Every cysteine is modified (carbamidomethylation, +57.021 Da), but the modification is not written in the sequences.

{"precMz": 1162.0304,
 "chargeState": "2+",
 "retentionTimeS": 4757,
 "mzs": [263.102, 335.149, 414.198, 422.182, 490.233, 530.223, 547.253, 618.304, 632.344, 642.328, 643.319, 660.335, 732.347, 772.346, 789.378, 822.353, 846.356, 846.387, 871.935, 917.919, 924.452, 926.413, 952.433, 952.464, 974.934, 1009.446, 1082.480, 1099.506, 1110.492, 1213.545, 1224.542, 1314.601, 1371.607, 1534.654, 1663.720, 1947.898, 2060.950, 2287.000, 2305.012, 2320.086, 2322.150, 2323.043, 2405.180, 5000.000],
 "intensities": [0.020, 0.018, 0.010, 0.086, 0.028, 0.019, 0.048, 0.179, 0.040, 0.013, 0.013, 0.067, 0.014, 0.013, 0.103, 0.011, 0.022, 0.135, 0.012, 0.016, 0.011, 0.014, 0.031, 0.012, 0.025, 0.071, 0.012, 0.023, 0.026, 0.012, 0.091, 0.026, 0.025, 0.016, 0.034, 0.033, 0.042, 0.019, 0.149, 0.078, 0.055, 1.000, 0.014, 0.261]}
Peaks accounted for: y2 at 335.149 | y3 at 422.182 | y5 at 618.304 | y6 at 732.347 | y8 at 846.387 | y9 at 1009.446 | y10 at 1110.492 | y11 at 1224.542 | y12 at 1371.607 | y13 at 1534.654 | y14 at 1663.720 | y18 at 2060.950 | b2 at 263.102 | b4 at 490.233 | b5 at 547.253 | b6 at 660.335 | b7 at 789.378 | b8 at 952.433 | b9 at 1099.506 | b10 at 1213.545 | b11 at 1314.601 | b5-NH3 at 530.223 | b6-H2O at 642.328 | b7-NH3 at 772.346 | b9-NH3 at 1082.480 | a6 at 632.344 | a8 at 924.452 | prec at 2323.043 | internal NGIE at 414.198
Rank 1: FDINGIEYFNTYGGNPVSCR
Certainty: 99%
Mods: only the fixed ones
Chemical formula: C103H147N27O33S
Precursor mass error: +3.8 ppm
Share of listed intensity explained: 75%
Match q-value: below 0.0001

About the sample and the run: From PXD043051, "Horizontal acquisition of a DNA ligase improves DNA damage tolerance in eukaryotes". Source species: Adineta vaga. The sample: material: whole animal soluble protein extract. Protease used: trypsin. MS/MS acquired on timsTOF Pro.